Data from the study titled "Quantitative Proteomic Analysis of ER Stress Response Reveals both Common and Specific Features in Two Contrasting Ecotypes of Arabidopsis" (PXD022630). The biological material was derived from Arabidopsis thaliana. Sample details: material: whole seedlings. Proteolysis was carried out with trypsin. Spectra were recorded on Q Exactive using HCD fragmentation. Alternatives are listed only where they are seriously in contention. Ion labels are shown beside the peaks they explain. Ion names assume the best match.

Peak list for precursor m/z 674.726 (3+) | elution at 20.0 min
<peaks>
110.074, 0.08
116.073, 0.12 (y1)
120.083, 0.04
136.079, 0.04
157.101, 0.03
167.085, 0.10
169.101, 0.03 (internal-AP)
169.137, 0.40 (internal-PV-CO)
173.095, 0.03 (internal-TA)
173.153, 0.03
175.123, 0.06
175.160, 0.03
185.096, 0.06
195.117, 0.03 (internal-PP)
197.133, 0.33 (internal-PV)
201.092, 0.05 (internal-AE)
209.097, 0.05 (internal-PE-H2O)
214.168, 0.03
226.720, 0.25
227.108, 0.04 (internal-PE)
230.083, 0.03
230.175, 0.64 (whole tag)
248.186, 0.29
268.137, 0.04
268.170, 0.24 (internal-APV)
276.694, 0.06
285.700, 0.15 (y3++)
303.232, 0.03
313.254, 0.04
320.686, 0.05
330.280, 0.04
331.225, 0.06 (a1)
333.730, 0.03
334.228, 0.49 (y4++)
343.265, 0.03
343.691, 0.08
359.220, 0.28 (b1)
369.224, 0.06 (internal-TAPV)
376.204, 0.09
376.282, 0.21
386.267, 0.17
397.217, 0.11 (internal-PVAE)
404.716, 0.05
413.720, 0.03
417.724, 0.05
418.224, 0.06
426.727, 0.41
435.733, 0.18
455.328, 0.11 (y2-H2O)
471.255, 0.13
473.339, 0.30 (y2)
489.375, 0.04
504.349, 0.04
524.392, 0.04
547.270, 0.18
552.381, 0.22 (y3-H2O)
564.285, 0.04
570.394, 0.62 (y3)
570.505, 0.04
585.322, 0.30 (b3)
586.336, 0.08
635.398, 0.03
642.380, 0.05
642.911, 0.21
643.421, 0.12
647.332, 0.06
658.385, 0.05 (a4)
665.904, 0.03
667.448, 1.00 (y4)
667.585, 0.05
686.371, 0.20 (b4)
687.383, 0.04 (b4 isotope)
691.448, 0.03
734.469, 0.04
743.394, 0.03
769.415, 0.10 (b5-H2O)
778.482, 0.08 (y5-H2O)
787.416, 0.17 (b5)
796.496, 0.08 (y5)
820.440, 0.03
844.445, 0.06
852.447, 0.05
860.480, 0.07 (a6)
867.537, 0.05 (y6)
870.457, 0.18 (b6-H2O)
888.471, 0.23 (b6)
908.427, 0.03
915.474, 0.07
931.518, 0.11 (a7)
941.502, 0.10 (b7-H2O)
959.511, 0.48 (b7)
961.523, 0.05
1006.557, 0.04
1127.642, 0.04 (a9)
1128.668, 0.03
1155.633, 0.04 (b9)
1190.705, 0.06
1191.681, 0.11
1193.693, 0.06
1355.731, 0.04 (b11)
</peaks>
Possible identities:
#1 [+229.1629]-EPETTTAPVAEPPK[+229.1629]P (confident, 99%)
PTMs: a TMT 6/10/11-plex tag on the N-terminus and a TMT 6/10/11-plex tag on K14 | Molecular formula: C85[13C]8H150N18[15N]2O29 | Monoisotopic mass: 2021.1087 Da